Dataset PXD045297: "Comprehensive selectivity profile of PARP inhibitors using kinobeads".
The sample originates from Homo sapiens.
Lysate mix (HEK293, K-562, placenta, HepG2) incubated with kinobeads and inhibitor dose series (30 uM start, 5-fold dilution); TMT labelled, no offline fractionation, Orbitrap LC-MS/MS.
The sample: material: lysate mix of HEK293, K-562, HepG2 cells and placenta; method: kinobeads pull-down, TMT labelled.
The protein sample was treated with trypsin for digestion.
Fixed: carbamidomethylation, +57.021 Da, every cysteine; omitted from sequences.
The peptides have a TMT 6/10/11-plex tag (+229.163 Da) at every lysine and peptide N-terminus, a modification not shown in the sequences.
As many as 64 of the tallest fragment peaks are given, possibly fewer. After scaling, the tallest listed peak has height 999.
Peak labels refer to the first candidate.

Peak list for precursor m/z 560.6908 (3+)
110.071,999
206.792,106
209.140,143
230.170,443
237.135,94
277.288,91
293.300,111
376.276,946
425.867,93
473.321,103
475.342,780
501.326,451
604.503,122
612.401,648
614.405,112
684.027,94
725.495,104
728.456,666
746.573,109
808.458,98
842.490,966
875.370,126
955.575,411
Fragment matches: [(110.071, "H immonium"), (209.140, "HV-28 internal"), (230.170, "whole tag"), (237.135, "HV internal"), (376.276, "y1"), (473.321, "a3"), (475.342, "y2"), (501.326, "b3"), (612.401, "y3"), (614.405, "b4"), (725.495, "y4"), (728.456, "b5"), (842.490, "b6"), (955.575, "b7")]
Possible sequences:
- LGTINNLIHVK [almost certain]
PTMs: only the fixed ones
Molecular formula: C71[13C]8H136N18[15N]2O19
Calculated monoisotopic mass: 1679.0500 Da
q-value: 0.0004
Protein match: 5'-AMP-activated protein kinase subunit beta-2 (PRKAB2, O43741)
Protein's organism: Homo sapiens
Observed mass: 1679.051 Da
Cleavage: one end was not made by the enzyme
Residues the ladder does not order: L1-T3